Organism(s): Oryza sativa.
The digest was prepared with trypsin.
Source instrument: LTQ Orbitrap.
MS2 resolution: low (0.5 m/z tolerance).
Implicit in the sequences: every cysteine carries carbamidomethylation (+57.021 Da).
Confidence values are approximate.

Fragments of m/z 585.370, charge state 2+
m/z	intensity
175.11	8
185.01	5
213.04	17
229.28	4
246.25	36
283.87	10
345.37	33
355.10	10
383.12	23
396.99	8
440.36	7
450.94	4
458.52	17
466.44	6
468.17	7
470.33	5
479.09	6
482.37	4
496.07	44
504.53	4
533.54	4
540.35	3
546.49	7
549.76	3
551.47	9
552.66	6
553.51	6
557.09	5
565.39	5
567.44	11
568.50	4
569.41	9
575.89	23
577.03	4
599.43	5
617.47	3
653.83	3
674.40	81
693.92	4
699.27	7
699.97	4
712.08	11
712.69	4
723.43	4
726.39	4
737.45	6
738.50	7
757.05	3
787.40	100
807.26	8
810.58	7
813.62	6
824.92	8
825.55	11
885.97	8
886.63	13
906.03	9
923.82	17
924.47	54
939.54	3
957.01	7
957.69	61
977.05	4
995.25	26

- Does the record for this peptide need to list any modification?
  No modifications to list.

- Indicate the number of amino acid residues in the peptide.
  The peptide has 11 residues.

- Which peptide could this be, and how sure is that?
  LVAVLSELVAR
ID confidence: 0.99
Other possibilities: -

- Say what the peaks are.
  y_1 = 175.11; a_2 = 185.01; b_2 = 213.04; y_2 = 246.25; y_3 = 345.37; a_4 = 355.10; b_4 = 383.12; y_4-H2O = 440.36; y_4 = 458.52; b_5 = 496.07; b_6-H2O = 565.39; y_5-H2O = 569.41; y_6 = 674.40; y_7 = 787.40; b_8 = 825.55; y_8 = 886.63; b_9 = 924.47; y_9-H2O = 939.54; y_9 = 957.69

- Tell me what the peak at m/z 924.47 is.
  The m/z 924.47 peak is b_9, meaning the first 9 residues (LVAVLSELV), charge 1+.

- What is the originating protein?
  Tryptophan--tRNA ligase, cytoplasmic (LOC_Os12g35570, Q2QP62), residues 371 to 381 (not unique: other genes encoding it, 1).

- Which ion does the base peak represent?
  The peak at m/z 787.40 comes from y_7, that is, the last 7 residues (LSELVAR), charge 1+.